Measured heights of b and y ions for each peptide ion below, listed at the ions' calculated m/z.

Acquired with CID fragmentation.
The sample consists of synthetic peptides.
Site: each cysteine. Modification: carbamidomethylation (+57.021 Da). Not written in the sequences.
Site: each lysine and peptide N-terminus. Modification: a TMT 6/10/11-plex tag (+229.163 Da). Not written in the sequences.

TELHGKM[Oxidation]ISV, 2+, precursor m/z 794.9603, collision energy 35
[460.260, 29] (b2)
[562.845, 14] (b6++)
[573.345, 29] (b3)
[629.855, 43] (y9++)
[636.363, 29] (b7++)
[692.905, 43] (b8++)
[710.403, 29] (b4)
[736.421, 100] (b9++)
[767.425, 29] (b5)
[879.517, 14] (y6)
[1016.576, 14] (y7)

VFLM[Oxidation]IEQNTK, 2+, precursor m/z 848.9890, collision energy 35
[329.239, 72] (b1)
[376.276, 47] (y1)
[476.307, 83] (b2)
[477.323, 63] (y2)
[554.797, 2] (y7++)
[589.391, 100] (b3)
[591.366, 53] (y3)
[684.873, 3] (y9++)
[719.425, 95] (y4)
[736.427, 75] (b4)
[849.511, 2] (b5)
[961.552, 75] (y6)
[978.553, 51] (b6)
[1106.612, 21] (b7)
[1108.587, 49] (y7)
[1220.655, 18] (b8)
[1221.671, 47] (y8)
[1321.702, 16] (b9)
[1368.740, 77] (y9)

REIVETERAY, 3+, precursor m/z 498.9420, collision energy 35
[182.081, 24] (y1)
[193.639, 17] (b1++)
[253.118, 10] (y2)
[258.161, 39] (b2++)
[269.635, 3] (y4++)
[314.703, 22] (b3++)
[320.158, 5] (y5++)
[364.237, 17] (b4++)
[384.680, 5] (y6++)
[386.271, 8] (b1)
[409.219, 46] (y3)
[428.758, 100] (b5++)
[434.214, 19] (y7++)
[479.282, 69] (b6++)
[490.756, 8] (y8++)
[515.314, 8] (b2)
[538.262, 22] (y4)
[543.803, 83] (b7++)
[555.277, 2] (y9++)
[621.854, 7] (b8++)
[628.398, 8] (b3)
[639.310, 92] (y5)
[657.372, 17] (b9++)
[727.466, 3] (b4)
[768.352, 73] (y6)
[856.509, 3] (b5)
[867.421, 19] (y7)
[980.505, 15] (y8)
[1086.599, 3] (b7)
[1109.547, 3] (y9)

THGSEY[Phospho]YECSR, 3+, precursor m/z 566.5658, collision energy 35
[175.119, 6] (y1)
[211.594, 1] (y3++)
[234.642, 13] (b2++)
[262.151, 8] (y2)
[263.153, 12] (b3++)
[276.116, 3] (y4++)
[306.669, 18] (b4++)
[331.218, 6] (b1)
[357.647, 7] (y5++)
[371.190, 23] (b5++)
[422.182, 33] (y3)
[468.277, 44] (b2)
[479.162, 2] (y6++)
[492.705, 47] (b6++)
[525.298, 37] (b3)
[543.684, 38] (y7++)
[551.224, 100] (y4)
[574.237, 9] (b7++)
[587.200, 7] (y8++)
[612.330, 12] (b4)
[615.710, 7] (y9++)
[638.758, 15] (b8++)
[684.240, 5] (y10++)
[714.288, 48] (y5)
[718.773, 6] (b9++)
[741.373, 5] (b5)
[762.289, 12] (b10++)
[957.317, 23] (y6)
[984.403, 4] (b6)
[1086.360, 4] (y7)
[1173.392, 1] (y8)

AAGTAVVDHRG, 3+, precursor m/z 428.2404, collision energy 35
[185.103, 7] (y3++)
[232.140, 3] (y2)
[242.617, 11] (y4++)
[292.151, 56] (y5++)
[301.207, 8] (b1)
[341.685, 29] (y6++)
[369.199, 48] (y3)
[372.244, 4] (b2)
[377.204, 10] (y7++)
[427.728, 1] (y8++)
[484.226, 65] (y4)
[526.290, 5] (b9++)
[530.314, 19] (b4)
[583.295, 86] (y5)
[601.351, 100] (b5)
[682.363, 14] (y6)
[700.419, 52] (b6)
[753.400, 2] (y7)
[799.488, 2] (b7)
[914.514, 4] (b8)

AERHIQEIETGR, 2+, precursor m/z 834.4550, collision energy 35
[301.207, 8] (b1)
[333.188, 58] (y3)
[430.250, 33] (b2)
[462.231, 8] (y4)
[482.780, 17] (b6++)
[541.783, 6] (y9++)
[547.301, 33] (b7++)
[575.315, 78] (y5)
[586.351, 31] (b3)
[603.843, 19] (b8++)
[619.834, 81] (y10++)
[668.365, 42] (b9++)
[684.355, 6] (y11++)
[704.357, 31] (y6)
[718.888, 14] (b10++)
[723.410, 11] (b4)
[747.399, 61] (b11++)
[836.494, 6] (b5)
[945.500, 28] (y8)
[964.553, 17] (b6)
[1082.559, 100] (y9)
[1093.595, 75] (b7)
[1206.679, 14] (b8)
[1238.660, 11] (y10)
[1335.722, 75] (b9)
[1436.770, 3] (b10)
[1493.791, 28] (b11)

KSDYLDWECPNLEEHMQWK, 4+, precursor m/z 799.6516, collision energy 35
[294.218, 2] (b1++)
[337.734, 2] (b2++)
[376.276, 25] (y1)
[395.247, 49] (b3++)
[443.899, 1] (y8+++)
[476.779, 7] (b4++)
[479.760, 14] (y5++)
[514.264, 3] (y10+++)
[533.321, 11] (b5++)
[544.281, 15] (y6++)
[562.355, 39] (y2)
[567.608, 4] (y11+++)
[587.428, 7] (b1)
[590.834, 100] (b6++)
[608.803, 2] (y7++)
[610.622, 2] (y12+++)
[665.345, 7] (y8++)
[672.648, 7] (y13+++)
[674.460, 11] (b2)
[683.874, 19] (b7++)
[690.414, 46] (y3)
[710.991, 5] (y14+++)
[722.366, 7] (y9++)
[748.395, 27] (b8++)
[748.685, 27] (y15+++)
[770.893, 38] (y10++)
[789.487, 18] (b3)
[792.384, 13] (b15+++)
[821.454, 37] (y4)
[828.411, 42] (b9++)
[836.064, 26] (b16+++)
[841.382, 8] (y17+++)
[850.908, 20] (y11++)
[870.393, 3] (y18+++)
[876.937, 2] (b10++)
[878.750, 48] (b17+++)
[915.429, 12] (y12++)
[933.958, 27] (b11++)
[940.777, 6] (b18+++)
[952.550, 4] (b4)
[958.513, 12] (y5)
[990.500, 13] (b12++)
[1008.469, 55] (y13++)
[1055.022, 39] (b13++)
[1065.635, 7] (b5)
[1087.556, 7] (y6)
[1119.543, 46] (b14++)
[1122.524, 12] (y15++)
[1180.661, 11] (b6)
[1188.073, 2] (b15++)
[1204.056, 20] (y16++)
[1216.598, 5] (y7)
[1253.593, 1] (b16++)
[1317.622, 2] (b17++)
[1366.741, 1] (b7)
[1443.725, 2] (y9)
[1495.783, 3] (b8)
[1540.778, 3] (y10)

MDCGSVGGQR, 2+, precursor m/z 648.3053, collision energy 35
[303.178, 2] (y2)
[360.199, 2] (y3)
[361.211, 11] (b1)
[417.220, 7] (y4)
[468.204, 1] (y9++)
[476.238, 100] (b2)
[516.289, 4] (y5)
[603.321, 13] (y6)
[636.268, 11] (b3)
[660.342, 9] (y7)
[693.290, 7] (b4)
[780.322, 14] (b5)
[820.373, 92] (y8)
[879.390, 33] (b6)
[935.400, 22] (y9)
[936.412, 24] (b7)
[993.433, 8] (b8)
[1121.492, 20] (b9)

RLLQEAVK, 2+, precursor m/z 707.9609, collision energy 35
[370.753, 3] (b4++)
[376.276, 73] (y1)
[386.271, 24] (b1)
[435.274, 2] (b5++)
[458.787, 6] (y6++)
[470.793, 21] (b6++)
[475.344, 23] (y2)
[499.355, 3] (b2)
[515.329, 1] (y7++)
[520.327, 9] (b7++)
[546.381, 90] (y3)
[612.439, 20] (b3)
[675.424, 100] (y4)
[740.498, 21] (b4)
[803.482, 17] (y5)
[869.541, 48] (b5)
[916.567, 16] (y6)
[940.578, 10] (b6)
[1029.651, 39] (y7)
[1039.646, 53] (b7)

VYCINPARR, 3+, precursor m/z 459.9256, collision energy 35
[175.119, 36] (y1)
[250.159, 40] (y4++)
[307.180, 17] (y5++)
[329.239, 14] (b1)
[331.220, 3] (y2)
[363.722, 10] (y6++)
[402.257, 6] (y3)
[443.737, 2] (y7++)
[492.302, 38] (b2)
[499.310, 67] (y4)
[525.269, 24] (y8++)
[602.329, 94] (b8++)
[613.353, 40] (y5)
[652.333, 100] (b3)
[726.437, 2] (y6)
[765.417, 33] (b4)
[879.460, 27] (b5)
[1047.549, 5] (b7)
[1049.531, 3] (y8)

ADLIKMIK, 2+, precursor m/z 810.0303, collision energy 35
[301.207, 4] (b1)
[376.276, 29] (y1)
[416.234, 39] (b2)
[489.360, 22] (y2)
[500.334, 7] (b5++)
[529.318, 19] (b3)
[545.875, 7] (y5++)
[565.854, 15] (b6++)
[602.417, 100] (y6++)
[620.400, 31] (y3)
[622.396, 15] (b7++)
[642.402, 15] (b4)
[659.930, 13] (y7++)
[977.658, 27] (y4)
[999.660, 18] (b5)
[1090.742, 12] (y5)
[1130.701, 20] (b6)
[1203.826, 27] (y6)
[1243.785, 19] (b7)
[1318.853, 9] (y7)